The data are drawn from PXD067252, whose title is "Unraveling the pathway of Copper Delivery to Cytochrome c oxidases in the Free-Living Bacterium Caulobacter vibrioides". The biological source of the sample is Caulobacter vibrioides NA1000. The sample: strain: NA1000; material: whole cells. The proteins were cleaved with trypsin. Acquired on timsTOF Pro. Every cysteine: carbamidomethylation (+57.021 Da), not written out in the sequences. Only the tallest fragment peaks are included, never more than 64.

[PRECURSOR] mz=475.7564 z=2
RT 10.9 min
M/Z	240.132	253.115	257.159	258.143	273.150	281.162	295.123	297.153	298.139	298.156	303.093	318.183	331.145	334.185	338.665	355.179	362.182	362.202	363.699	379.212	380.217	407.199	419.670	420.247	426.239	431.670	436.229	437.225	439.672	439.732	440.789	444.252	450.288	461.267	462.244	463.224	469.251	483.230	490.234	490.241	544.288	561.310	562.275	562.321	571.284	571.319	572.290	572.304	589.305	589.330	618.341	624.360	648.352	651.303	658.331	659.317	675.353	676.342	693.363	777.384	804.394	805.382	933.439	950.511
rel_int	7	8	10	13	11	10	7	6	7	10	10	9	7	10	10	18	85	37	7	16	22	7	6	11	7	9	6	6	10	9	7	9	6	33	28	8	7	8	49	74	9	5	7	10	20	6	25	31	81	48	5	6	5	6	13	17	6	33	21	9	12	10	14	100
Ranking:
1) [Glu->pyro-Glu]-ELHQVSQK, probability 90%
Modifications: cyclisation to pyroglutamate on the N-terminus | Molecular formula: C41H67N13O13 | Calculated monoisotopic mass: 949.4981 Da | Explained intensity: 63% | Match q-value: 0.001 | Species: Caulobacter vibrioides
Fragment assignments: y3 (362.202) | y4 (461.267) | y5 (589.330) | y6 2+ (363.699) | y7 2+ (420.247) | b3 (362.182) | b4 (490.241) | b5 (589.305) | b6 (676.342) | b7 (804.394) | y2-H2O (257.159) | y2-NH3 (258.143) | y4-NH3 (444.252) | y5-H2O (571.319) | y5-NH3 (572.304) | y6-NH3 2+ (355.179) | b5-NH3 (572.290) | b6-H2O (658.331) | b6-NH3 (659.317) | a3 (334.185) | a4 (462.244) | a5 (561.310) | precursor (950.511)